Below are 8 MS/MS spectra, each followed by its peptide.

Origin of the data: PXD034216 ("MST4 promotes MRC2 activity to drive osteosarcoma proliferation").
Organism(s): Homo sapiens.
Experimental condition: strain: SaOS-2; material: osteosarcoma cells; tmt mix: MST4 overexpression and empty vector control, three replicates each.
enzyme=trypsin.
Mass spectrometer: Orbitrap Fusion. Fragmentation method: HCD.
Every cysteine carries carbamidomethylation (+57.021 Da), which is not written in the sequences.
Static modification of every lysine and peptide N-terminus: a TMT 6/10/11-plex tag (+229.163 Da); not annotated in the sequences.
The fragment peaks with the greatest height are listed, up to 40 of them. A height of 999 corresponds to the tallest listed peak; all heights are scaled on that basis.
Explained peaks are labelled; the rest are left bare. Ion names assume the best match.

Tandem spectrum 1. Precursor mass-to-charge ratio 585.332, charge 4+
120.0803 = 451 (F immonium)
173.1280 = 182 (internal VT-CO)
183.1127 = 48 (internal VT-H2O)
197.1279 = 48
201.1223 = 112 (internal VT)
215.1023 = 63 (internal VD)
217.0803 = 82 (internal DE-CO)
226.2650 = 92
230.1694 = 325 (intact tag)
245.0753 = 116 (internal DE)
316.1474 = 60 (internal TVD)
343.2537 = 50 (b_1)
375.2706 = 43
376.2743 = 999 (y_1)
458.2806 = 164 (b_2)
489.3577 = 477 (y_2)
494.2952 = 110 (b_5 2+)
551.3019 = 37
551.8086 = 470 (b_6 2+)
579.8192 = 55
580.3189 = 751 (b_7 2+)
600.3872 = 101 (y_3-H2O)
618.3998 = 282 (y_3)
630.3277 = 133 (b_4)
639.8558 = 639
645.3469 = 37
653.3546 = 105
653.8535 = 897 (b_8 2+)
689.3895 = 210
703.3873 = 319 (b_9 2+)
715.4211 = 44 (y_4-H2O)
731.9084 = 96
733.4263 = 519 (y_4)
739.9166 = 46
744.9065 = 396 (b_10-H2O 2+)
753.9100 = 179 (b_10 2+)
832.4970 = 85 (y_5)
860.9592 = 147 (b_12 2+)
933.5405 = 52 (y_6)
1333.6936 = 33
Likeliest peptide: IDGDKDGFVTVDELK (99%)
Matched intensity: 84%
Organism: Homo sapiens
Measured neutral mass: 2337.299 Da
Order not fixed by the main ion series: G3-D4

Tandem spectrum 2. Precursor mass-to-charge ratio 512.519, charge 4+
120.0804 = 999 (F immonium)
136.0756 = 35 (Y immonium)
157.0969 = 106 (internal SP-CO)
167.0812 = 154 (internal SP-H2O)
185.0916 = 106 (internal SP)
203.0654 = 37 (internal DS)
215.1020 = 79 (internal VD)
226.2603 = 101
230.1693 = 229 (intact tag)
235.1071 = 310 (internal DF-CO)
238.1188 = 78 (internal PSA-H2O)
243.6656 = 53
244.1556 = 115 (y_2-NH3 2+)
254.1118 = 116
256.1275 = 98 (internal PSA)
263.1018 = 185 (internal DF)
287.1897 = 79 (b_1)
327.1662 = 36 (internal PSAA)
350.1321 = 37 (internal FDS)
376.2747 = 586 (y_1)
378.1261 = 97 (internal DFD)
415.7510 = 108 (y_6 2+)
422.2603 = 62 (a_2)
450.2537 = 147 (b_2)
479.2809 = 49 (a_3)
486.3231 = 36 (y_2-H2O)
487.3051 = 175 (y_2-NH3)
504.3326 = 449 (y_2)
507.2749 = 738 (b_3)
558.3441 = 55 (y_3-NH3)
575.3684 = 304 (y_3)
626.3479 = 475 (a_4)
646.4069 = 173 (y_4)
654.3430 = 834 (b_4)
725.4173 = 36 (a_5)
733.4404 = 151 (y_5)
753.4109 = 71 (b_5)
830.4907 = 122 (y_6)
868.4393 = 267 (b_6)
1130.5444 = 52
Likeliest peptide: GYGFVDFDSPSAAQK (99%)
Matched intensity: 96%
Organism: Homo sapiens
Measured neutral mass: 2046.047 Da
Order not fixed by the main ion series: F7-S9

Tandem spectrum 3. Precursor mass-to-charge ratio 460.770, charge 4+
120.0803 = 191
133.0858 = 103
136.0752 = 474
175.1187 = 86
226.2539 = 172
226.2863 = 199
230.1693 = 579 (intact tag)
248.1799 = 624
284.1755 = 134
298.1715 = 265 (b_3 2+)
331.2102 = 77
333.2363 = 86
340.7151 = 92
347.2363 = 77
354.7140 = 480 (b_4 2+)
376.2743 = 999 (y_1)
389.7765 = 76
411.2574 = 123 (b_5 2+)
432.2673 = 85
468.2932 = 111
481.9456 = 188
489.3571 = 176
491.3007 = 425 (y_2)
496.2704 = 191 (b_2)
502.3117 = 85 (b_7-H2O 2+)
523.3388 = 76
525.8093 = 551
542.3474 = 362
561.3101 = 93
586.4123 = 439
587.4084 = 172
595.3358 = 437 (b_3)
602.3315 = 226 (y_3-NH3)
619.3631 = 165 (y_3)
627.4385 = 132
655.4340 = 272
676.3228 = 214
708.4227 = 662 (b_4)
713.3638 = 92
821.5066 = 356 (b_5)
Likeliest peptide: HEVLLISAEQDK (99%)
Matched intensity: 48%
Organism: Homo sapiens
Measured neutral mass: 1839.051 Da
Order not fixed by the main ion series: H1-E2, I6-E9

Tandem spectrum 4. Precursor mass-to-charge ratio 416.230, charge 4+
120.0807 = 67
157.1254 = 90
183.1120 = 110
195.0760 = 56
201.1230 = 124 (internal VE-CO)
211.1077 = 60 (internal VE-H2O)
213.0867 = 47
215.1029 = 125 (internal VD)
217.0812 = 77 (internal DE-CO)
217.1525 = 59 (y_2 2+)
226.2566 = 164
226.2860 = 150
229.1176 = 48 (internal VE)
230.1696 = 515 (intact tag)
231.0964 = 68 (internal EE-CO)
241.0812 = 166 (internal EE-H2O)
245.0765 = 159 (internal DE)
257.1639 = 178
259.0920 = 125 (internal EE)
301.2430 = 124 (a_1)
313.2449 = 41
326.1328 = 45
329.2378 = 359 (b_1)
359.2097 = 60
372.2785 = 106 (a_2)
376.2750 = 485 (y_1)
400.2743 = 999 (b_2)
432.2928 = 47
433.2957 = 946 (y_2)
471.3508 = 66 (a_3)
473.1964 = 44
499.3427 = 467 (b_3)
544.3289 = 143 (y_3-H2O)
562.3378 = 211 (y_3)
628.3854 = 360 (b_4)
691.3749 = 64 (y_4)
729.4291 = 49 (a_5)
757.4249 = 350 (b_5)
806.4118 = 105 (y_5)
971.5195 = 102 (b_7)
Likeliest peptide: VAVEEVDEEGK (99%)
Matched intensity: 85%
Organism: Homo sapiens
Measured neutral mass: 1660.891 Da
Order not fixed by the main ion series: none

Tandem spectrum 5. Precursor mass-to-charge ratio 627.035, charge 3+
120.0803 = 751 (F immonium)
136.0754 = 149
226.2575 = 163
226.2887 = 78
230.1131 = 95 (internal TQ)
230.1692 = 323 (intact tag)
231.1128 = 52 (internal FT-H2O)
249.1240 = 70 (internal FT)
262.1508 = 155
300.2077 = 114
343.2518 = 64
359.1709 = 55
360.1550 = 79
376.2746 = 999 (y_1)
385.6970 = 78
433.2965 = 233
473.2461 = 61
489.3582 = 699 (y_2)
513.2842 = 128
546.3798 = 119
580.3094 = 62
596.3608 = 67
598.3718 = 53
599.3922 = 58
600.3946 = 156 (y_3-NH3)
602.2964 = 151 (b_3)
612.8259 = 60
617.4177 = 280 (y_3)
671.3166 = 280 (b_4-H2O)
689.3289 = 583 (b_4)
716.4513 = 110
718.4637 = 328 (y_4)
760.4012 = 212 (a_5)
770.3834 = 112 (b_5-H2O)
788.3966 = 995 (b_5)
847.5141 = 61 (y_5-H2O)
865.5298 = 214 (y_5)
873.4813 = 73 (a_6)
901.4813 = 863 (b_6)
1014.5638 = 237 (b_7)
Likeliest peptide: NEESVLLFTQIK (99%)
Matched intensity: 80%
Organism: Homo sapiens
Measured neutral mass: 1878.083 Da
Order not fixed by the main ion series: N1-E3

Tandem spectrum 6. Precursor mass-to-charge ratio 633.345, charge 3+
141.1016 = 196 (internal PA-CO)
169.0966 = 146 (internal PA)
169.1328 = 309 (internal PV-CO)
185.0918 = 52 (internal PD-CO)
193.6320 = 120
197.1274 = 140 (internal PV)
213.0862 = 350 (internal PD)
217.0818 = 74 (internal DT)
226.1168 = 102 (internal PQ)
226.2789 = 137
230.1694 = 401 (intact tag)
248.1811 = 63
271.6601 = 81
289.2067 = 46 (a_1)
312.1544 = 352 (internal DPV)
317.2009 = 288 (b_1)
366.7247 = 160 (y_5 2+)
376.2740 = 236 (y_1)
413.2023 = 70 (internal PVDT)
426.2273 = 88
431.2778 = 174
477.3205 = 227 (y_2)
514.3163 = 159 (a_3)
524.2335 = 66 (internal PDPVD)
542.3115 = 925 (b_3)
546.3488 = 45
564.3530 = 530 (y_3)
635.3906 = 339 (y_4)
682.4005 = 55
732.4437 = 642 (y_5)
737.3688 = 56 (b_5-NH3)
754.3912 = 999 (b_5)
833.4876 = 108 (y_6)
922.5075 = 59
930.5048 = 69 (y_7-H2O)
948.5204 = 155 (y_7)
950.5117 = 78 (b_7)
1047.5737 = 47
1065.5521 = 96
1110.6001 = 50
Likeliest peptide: SPQPDPVDTPASTK (99%)
Matched intensity: 88%
Organism: Homo sapiens
Measured neutral mass: 1897.013 Da
Order not fixed by the main ion series: P2-Q3, P4-D5, P6-V7

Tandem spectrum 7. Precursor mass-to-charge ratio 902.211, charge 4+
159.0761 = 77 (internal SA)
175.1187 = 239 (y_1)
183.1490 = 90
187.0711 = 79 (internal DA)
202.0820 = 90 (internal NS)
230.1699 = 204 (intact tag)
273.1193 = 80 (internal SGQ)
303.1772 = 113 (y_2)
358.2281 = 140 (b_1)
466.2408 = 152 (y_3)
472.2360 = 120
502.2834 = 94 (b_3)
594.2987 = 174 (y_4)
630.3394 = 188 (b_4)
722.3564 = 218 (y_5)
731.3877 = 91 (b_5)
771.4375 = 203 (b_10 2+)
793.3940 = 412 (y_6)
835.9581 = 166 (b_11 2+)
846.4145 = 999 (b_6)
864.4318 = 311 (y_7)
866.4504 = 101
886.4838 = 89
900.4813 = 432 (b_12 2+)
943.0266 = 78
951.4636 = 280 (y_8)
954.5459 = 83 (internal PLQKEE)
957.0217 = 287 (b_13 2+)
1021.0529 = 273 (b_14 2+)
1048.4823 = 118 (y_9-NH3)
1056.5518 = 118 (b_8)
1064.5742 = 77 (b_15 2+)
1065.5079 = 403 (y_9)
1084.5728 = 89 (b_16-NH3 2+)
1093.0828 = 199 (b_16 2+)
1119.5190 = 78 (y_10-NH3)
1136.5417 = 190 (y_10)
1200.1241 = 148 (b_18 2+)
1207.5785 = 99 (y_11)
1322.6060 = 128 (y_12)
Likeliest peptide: QSGQTDPLQKEELQSGVDAANSAAQQYQR (99%)
Matched intensity: 94%
Organism: Homo sapiens
Measured neutral mass: 3604.815 Da
Order not fixed by the main ion series: S2-G3, P7-L8, Q9-K10

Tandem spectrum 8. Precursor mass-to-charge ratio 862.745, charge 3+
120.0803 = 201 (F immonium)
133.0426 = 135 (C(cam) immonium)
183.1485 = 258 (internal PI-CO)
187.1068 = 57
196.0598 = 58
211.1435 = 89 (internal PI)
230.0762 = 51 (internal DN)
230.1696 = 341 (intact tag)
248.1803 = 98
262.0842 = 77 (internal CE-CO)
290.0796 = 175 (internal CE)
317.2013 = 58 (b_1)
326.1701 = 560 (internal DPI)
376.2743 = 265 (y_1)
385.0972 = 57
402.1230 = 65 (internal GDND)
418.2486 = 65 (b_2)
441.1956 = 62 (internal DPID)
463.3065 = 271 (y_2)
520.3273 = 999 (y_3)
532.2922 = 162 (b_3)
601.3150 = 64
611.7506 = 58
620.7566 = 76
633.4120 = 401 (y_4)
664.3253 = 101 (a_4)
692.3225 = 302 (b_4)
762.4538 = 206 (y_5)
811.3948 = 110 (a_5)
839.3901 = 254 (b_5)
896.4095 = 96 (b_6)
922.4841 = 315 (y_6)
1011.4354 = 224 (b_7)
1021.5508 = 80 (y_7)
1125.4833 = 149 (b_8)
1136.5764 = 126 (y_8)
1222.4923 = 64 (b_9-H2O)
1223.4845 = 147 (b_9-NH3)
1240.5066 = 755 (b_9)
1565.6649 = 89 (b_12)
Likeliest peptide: STNCFGDNDPIDVCEIGSK (99%)
Matched intensity: 94%
Organism: Homo sapiens
Measured neutral mass: 2585.213 Da
Order not fixed by the main ion series: P10-I11